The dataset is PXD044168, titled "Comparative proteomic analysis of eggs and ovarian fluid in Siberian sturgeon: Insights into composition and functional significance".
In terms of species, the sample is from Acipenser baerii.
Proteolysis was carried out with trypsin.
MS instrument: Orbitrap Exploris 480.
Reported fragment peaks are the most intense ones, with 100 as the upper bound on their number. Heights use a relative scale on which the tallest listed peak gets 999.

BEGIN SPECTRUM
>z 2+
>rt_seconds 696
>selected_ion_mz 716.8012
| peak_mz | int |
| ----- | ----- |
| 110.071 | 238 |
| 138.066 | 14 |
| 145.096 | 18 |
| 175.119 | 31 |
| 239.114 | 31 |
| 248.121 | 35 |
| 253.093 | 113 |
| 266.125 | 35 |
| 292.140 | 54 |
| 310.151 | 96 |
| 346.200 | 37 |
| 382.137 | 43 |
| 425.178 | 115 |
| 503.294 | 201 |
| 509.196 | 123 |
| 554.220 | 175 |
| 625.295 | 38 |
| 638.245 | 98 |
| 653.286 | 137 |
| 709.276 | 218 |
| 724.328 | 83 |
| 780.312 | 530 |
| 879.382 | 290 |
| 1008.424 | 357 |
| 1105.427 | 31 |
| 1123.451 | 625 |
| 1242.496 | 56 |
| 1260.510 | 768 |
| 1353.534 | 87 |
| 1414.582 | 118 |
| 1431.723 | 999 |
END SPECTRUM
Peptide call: TAHDEVAAEGQC(+45.99)R
Conf.: confident, 99%
PTMs: methylthio (MMTS) blocking on C12
Precursor error: +0.5 ppm
Cleavages seen: 9 of 12
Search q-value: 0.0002
Precursor neutral mass: 1431.588 Da
Interpreted peaks: 110.071: imm H, 145.096: a_2, 175.119: y_1, 253.093: internal HD, 292.140: b_3-H2O, 310.151: b_3, 382.137: internal HDE, 425.178: b_4, 509.196: y_4, 554.220: b_5, 625.295: a_6, 638.245: y_5, 653.286: b_6, 709.276: y_6, 724.328: b_7, 780.312: y_7, 879.382: y_8, 1008.424: y_9, 1123.451: y_10, 1242.496: y_11-H2O, 1260.510: y_11